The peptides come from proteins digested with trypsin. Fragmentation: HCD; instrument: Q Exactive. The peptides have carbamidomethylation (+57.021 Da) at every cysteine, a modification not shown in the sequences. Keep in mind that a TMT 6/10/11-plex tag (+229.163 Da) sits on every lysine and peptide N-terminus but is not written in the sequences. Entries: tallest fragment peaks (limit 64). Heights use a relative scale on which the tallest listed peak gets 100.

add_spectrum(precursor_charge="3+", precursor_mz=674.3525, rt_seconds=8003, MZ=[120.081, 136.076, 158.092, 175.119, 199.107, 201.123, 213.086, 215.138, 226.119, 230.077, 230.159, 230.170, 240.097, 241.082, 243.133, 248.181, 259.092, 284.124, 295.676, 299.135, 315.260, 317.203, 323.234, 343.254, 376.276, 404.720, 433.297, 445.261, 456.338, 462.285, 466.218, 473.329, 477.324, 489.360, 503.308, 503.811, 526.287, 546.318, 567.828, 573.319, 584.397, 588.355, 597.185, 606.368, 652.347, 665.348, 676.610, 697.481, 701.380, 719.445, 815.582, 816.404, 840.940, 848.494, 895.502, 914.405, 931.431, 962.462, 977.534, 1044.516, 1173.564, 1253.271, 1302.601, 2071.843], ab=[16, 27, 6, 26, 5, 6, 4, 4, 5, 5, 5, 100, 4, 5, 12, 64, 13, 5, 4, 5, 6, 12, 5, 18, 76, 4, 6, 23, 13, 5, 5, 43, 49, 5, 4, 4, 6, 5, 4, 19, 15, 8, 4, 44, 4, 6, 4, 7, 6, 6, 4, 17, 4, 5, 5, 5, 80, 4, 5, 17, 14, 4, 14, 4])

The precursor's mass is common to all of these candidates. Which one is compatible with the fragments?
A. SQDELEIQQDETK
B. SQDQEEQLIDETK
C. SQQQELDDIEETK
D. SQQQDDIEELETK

SQQQDDIEELETK, labeled D. Matched ions (b and y): 5 for A, 5 for B, 9 for C and 15 for D.

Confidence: 0.99
Fragment annotation: 376.276: y1 | 477.324: y2 | 606.368: y3 | 719.445: y4 | 848.494: y5 | 977.534: y6 | 317.203: b1 | 445.261: b2 | 573.319: b3 | 701.380: b4 | 816.404: b5 | 931.431: b6 | 1044.516: b7 | 1173.564: b8 | 1302.601: b9 | 230.159: y2-H2O(2+) | 588.355: y3-H2O | 914.405: b6-NH3 | 215.138: internal IE-CO | 241.082: internal EE-H2O | 243.133: internal IE | 259.092: internal EE | 230.170: cleaved tag